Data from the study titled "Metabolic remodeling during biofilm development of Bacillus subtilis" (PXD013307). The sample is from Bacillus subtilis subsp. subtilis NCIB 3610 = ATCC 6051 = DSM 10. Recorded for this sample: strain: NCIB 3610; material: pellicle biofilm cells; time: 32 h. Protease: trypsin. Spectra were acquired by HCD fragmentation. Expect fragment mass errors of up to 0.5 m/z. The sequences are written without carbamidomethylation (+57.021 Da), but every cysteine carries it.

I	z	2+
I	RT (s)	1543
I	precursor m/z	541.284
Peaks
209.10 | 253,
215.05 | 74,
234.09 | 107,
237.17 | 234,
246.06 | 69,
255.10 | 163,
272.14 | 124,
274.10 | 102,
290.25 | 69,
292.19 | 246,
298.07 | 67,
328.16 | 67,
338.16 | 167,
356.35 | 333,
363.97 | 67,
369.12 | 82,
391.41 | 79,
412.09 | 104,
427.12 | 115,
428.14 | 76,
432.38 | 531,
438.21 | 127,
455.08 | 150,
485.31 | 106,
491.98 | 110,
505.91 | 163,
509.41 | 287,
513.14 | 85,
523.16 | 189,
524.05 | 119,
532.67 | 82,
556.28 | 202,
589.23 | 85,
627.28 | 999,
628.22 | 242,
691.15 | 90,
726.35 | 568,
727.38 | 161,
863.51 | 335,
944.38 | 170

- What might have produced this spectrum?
  AM[+15.9949]HVAAVNPR (prob. 99%)

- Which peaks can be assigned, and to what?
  [(255.10, "y(2)-NH3"), (272.14, "y(2)"), (290.25, "b(6)-H2O^2"), (328.16, "a(3)"), (338.16, "b(3)-H2O"), (356.35, "b(3)"), (363.97, "y(7)^2"), (369.12, "y(3)-NH3"), (427.12, "a(4)"), (432.38, "y(8)^2"), (455.08, "b(4)"), (485.31, "y(4)"), (505.91, "y(9)^2"), (556.28, "y(5)"), (627.28, "y(6)"), (628.22, "y(6) M+1"), (726.35, "y(7)"), (727.38, "y(7) M+1"), (863.51, "y(8)")]

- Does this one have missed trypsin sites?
  None were missed.

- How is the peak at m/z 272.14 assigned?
  You are looking at y(2) at m/z 272.14, which corresponds to the last 2 residues (PR), charge 1+.

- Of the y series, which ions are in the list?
  y2, y4, y5, y6, y7, y8 and y9.

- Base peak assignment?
  m/z 627.28 = y(6); the last 6 residues (AAVNPR), charge 1+.